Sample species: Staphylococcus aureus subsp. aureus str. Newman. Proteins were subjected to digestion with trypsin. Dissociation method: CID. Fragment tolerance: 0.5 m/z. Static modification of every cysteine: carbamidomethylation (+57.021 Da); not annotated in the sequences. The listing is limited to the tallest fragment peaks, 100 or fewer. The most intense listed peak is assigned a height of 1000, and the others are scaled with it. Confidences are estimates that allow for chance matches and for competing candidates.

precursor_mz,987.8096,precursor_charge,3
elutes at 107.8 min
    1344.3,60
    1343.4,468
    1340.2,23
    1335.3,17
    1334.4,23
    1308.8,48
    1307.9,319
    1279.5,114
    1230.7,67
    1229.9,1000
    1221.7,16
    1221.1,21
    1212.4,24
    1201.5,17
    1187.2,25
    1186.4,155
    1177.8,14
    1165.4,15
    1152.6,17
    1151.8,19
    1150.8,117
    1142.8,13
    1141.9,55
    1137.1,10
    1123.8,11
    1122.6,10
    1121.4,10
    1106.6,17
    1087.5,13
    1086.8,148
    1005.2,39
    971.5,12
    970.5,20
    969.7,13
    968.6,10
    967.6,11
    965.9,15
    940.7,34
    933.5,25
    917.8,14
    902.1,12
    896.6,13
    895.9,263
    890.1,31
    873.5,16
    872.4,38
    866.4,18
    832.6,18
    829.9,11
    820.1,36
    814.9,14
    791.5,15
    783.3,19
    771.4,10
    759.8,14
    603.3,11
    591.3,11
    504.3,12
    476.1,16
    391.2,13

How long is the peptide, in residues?
25 residues long.

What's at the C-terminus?
Lysine, written K.

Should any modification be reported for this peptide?
Yes. Modification(s): a heavy SILAC label on K20 and a heavy SILAC label on K25.

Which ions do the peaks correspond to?
940.7 -> y(15)^2, 1005.2 -> y(16)^2 +E, 1086.8 -> y(17)^2 +Y, 1150.8 -> y(18)^2 +Q, 1186.4 -> y(19)^2 +A, 1229.9 -> y(20)^2 +S, 820.1 -> y(20)^3, 1279.5 -> y(21)^2 +V, 1307.9 -> y(22)^2 +G, 872.4 -> y(22)^3, 1343.4 -> y(23)^2 +A, 895.9 -> y(23)^3, 933.5 -> y(24)^3 +L

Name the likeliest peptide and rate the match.
YLAGVSAQYESEVVYHNMEK(+8.01)ELEEK(+8.01) (0.99)

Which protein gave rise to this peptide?
Iron-sulfur cluster assembly SufBD family protein SAV0846 (SAV0846, Q99VF9), residues 115 to 139.

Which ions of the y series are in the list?
y15, y16, y17, y18, y19, y20, y21, y22, y23 and y24.

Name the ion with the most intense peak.
m/z 1229.9 is due to y(20)^2, that is, the last 20 residues (SAQYESEVVYHNMEKELEEK), charge 2+.